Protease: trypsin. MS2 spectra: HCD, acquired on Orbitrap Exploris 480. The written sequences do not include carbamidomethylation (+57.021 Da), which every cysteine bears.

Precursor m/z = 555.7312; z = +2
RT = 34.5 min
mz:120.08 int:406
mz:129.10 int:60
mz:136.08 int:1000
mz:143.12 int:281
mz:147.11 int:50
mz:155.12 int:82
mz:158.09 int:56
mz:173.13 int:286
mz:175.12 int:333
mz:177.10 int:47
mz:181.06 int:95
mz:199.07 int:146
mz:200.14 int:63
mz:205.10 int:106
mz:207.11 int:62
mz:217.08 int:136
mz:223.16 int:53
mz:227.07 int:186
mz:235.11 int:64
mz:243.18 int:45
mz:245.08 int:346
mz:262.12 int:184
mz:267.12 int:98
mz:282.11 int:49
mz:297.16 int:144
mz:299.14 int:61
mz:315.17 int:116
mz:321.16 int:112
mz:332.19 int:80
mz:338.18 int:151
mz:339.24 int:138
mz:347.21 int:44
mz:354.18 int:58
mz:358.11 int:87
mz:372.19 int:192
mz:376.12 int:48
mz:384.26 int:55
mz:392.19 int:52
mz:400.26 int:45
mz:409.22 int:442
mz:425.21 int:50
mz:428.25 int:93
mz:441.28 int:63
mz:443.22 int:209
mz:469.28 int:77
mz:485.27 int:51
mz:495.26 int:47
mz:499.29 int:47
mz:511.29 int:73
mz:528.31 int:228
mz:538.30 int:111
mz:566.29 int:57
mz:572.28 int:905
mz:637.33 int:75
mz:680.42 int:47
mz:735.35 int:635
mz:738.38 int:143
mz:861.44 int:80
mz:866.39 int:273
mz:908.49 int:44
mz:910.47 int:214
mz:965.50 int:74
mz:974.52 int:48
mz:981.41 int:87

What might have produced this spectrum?
EDMYYAYR [secure, 99%]

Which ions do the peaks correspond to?
175.12 is y1; 338.18 is y2; 409.22 is y3; 572.28 is y4; 735.35 is y5; 866.39 is y6; 981.41 is y7; 245.08 is b2; 376.12 is b3; 158.09 is y1-17; 321.16 is y2-17; 392.19 is y3-17; 227.07 is b2-18; 358.11 is b3-18; 217.08 is a2; 207.11 is internal YA-28; 235.11 is internal YA; 136.08 is imm. Y

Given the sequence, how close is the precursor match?
Theory gives m/z 555.7317; the error is then -0.9 ppm.